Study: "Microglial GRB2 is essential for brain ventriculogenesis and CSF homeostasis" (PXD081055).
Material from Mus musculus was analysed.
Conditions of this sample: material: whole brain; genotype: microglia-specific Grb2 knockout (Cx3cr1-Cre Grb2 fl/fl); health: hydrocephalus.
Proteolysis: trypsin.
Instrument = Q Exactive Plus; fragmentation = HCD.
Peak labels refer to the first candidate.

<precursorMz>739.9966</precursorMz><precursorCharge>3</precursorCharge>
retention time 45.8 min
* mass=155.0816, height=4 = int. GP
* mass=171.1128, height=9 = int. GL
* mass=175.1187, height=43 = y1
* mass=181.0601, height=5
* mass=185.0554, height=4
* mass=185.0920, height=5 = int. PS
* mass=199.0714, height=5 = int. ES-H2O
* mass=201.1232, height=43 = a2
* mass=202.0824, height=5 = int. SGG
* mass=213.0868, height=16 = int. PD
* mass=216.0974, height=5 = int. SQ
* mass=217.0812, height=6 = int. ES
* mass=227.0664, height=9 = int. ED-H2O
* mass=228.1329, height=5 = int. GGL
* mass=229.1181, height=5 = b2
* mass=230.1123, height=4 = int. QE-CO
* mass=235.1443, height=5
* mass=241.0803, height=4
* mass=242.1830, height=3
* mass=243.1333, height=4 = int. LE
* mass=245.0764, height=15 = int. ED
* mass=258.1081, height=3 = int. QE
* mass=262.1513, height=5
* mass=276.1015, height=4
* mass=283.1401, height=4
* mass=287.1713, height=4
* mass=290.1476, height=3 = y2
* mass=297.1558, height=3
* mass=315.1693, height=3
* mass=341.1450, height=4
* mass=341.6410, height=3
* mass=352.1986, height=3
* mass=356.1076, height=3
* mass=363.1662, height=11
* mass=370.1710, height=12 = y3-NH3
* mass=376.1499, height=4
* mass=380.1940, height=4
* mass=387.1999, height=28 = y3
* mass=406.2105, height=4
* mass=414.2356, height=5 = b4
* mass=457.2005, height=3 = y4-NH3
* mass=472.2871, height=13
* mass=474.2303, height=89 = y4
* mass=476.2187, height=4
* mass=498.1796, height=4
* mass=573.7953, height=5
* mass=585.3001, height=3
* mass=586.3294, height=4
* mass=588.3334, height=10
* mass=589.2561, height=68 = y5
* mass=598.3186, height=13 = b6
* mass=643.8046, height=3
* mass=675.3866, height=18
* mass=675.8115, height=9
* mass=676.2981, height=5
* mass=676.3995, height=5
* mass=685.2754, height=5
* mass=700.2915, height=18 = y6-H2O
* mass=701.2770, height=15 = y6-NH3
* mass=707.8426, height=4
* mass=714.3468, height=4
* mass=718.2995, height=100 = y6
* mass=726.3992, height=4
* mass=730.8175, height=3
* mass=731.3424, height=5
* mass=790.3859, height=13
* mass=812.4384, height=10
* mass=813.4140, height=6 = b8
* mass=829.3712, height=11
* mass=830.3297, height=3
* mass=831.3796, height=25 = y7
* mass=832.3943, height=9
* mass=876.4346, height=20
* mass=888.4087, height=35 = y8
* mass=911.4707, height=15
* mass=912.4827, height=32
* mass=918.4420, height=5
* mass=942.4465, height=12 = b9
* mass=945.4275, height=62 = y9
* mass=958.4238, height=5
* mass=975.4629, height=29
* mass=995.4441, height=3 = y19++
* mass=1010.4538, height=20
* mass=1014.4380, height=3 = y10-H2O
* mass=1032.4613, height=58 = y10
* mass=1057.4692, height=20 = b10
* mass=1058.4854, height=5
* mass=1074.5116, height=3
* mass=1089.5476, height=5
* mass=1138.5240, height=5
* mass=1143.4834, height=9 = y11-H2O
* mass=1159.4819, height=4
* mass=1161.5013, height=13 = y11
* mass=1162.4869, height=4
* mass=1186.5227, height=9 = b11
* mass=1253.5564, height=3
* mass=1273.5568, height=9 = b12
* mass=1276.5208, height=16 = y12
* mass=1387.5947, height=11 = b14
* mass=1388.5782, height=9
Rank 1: DLKGPSSQEDESGGLEDSPDR
ID confidence: secure, 99%
Not ruled out: none found
Error: +0.5 ppm | Matched intensity: 67% | Bond coverage: 16 of 20 | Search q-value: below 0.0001 | Source protein: Band 4.1-like protein 1 (Epb41l1, Q9Z2H5) | Position in protein: 660-680 | Measured neutral mass: 2216.968 Da